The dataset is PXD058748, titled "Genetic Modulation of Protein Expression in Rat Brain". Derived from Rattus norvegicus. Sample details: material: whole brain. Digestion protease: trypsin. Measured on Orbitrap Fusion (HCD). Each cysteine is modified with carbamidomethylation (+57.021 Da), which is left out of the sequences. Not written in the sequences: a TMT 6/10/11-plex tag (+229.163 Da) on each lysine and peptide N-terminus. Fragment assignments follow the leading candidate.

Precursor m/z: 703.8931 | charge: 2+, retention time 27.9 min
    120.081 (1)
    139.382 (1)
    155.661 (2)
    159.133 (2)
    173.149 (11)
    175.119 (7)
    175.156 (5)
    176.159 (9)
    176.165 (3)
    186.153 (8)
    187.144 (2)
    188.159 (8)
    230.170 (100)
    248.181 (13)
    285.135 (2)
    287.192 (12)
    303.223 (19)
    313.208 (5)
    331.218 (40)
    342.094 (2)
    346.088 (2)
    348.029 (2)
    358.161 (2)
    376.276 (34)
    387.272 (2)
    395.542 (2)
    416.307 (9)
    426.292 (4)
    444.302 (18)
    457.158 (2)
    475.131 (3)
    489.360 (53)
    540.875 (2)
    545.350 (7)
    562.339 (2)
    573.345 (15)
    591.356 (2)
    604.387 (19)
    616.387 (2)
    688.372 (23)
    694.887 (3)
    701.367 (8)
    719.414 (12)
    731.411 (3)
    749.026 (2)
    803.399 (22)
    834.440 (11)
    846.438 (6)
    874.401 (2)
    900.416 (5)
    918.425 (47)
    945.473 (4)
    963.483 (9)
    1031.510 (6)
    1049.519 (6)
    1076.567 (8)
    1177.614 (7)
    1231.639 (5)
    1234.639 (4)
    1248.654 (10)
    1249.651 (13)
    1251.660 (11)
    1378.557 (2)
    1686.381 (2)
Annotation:
230.170  cleaved tag
489.360  y2
918.425  b6
331.218  b1
376.276  y1
688.372  b4
803.399  b5
303.223  a1
604.387  y3
444.302  b2
573.345  b3
719.414  y4
834.440  y5
416.307  a2
963.483  y6
1076.567  y7
545.350  a3
1031.510  b7
900.416  b6-H2O
945.473  y6-H2O
426.292  b2-H2O
694.887  p-H2O++
475.131  internal EDDD
346.088  internal DDD
358.161  internal IED
Assignment: TIEDDDLK
Chance of being right: 99%
Other contenders: none in contention
Error: +0.7 ppm | Explained intensity: 71% | Cleavages seen: 7 of 7 | Protein: Protein phosphatase 1H (Ppm1h, Q5M821) | Protein positions: 361-368 | Precursor neutral mass: 1405.772 Da | Order not fixed by the main ion series: none